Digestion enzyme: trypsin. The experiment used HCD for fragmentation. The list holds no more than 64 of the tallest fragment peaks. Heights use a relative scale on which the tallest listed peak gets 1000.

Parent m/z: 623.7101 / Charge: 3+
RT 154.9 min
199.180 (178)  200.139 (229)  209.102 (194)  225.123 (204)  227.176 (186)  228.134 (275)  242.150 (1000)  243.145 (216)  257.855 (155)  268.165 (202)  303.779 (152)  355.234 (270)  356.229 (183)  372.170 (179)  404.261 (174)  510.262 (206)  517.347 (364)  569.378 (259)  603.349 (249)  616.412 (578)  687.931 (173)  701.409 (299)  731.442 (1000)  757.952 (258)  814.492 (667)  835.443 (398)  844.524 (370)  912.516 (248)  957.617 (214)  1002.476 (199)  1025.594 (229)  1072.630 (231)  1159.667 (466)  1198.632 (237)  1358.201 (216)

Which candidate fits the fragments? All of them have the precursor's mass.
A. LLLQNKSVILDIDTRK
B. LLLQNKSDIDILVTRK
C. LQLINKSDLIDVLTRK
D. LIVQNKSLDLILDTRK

C, peptide LQLINKSDLIDVLTRK. Matching the b and y ions to the spectrum gives 5 for A, 10 for B, 15 for C and 2 for D.

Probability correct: 0.99
Marked peaks: 199.18 = int LI-CO; 200.14 = int IN-CO; 225.12 = b2-NH3; 227.18 = int LI; 228.13 = int IN; 242.15 = b2; 243.15 = int NK; 355.23 = b3; 356.23 = int INK; 404.26 = y3; 517.35 = y4; 616.41 = y5; 701.41 = y12^2; 731.44 = y6; 757.95 = y13^2; 814.49 = y14^2; 844.52 = y7; 912.52 = b8; 957.62 = y8; 1025.59 = b9; 1072.63 = y9; 1159.67 = y10